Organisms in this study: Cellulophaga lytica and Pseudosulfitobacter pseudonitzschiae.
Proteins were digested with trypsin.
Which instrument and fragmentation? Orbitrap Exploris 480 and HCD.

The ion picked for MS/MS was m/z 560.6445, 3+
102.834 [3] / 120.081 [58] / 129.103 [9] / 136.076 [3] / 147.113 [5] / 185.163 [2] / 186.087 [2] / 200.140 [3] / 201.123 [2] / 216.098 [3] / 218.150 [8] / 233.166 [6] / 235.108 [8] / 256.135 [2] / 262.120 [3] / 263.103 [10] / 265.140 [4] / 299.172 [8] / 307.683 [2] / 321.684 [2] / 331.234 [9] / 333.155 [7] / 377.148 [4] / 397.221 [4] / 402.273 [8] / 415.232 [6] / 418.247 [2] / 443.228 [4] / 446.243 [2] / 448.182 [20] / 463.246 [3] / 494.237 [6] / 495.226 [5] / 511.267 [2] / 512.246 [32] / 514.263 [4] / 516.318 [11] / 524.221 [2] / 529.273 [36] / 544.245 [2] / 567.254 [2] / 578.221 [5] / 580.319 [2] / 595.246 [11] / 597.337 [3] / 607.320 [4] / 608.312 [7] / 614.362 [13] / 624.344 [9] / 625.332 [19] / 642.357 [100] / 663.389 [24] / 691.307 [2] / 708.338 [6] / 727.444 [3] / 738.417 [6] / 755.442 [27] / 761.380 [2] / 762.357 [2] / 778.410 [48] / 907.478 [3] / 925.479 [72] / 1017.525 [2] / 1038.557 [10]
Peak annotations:
120.081: imm F
129.103: y1-H2O
147.113: y1
186.087: int. AN
200.140: b2
201.123: y2-NH3
216.098: int. NT
218.150: y2
235.108: int. FD-CO
256.135: b5-H2O^2
262.120: int. FN
263.103: int. FD
265.140: b5^2
299.172: int. NAI
321.684: b6^2
331.234: y3
333.155: int. FNA
377.148: int. DFN
397.221: b4-H2O
402.273: y4
415.232: b4
443.228: int. NTNI
446.243: int. FNAI
448.182: int. DFNA
463.246: y8^2
511.267: b5-H2O
512.246: b5-NH3
516.318: y5
529.273: b5
614.362: a6
624.344: b6-H2O
625.332: b6-NH3
642.357: b6
663.389: y6
727.444: a7
738.417: b7-NH3
755.442: b7
761.380: y7-NH3
778.410: y7
907.478: y8-H2O
925.479: y8
1017.525: b9
1038.557: y9
Candidates:
#1 KANTNILFDFNAIAK | 0.99
Modifications: none | Monoisotopic mass: 1678.9043 Da | Intensity explained: 88% | Backbone bonds with an ion: 12 of 14 | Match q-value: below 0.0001 | Taxon: Cellulophaga lytica | Residues whose order the peaks leave open: K1-A2, N3-T4